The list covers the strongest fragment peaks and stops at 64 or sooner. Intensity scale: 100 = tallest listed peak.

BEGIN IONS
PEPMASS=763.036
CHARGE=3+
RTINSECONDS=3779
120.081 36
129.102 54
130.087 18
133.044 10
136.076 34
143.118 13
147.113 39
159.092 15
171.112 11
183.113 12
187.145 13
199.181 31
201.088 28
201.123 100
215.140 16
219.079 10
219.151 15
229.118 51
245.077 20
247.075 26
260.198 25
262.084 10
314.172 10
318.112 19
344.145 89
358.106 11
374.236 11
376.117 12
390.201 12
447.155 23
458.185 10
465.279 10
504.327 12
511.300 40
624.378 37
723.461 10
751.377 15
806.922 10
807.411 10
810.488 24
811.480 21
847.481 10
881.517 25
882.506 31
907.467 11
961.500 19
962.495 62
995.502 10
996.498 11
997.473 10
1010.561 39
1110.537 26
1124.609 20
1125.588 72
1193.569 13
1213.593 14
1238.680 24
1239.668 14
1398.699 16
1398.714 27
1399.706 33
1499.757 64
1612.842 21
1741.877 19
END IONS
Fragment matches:
147.113	y1
260.198	y2
374.236	y3
511.300	y4
624.378	y5
723.461	y6
810.488	y7
881.517	y8
1010.561	y9
1125.588	y10
1238.680	y11
1398.699	y12
1499.757	y13
1612.842	y14
806.922	y14²⁺
1741.877	y15
229.118	b2
344.145	b3
129.102	y1-H2O
130.087	y1-NH3
201.123	a2
187.145	int LT-CO
201.088	int AE
215.140	int LT
219.079	int DM-CO
245.077	int ED
247.075	int DM
262.084	int TC[Carbamidomethyl]
314.172	int AEL
318.112	int DMA
358.106	int EDM-H2O
376.117	int EDM
447.155	int EDMA
133.044	Imm-C(cam)
Possible identities:
* VEDMAELTC[Carbamidomethyl]LN[Deamidated]EASVLHNLK [0.98]
Theoretical neutral mass: 2286.0872 Da | Backbone bonds with an ion: 17 of 19

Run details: The sample was sourced from Homo sapiens. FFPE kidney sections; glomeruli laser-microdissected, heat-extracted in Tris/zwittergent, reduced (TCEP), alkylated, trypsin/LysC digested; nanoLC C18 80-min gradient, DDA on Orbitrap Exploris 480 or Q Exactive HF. Conditions of this sample: material: laser-microdissected glomeruli (FFPE kidney biopsy). Enzyme: trypsin.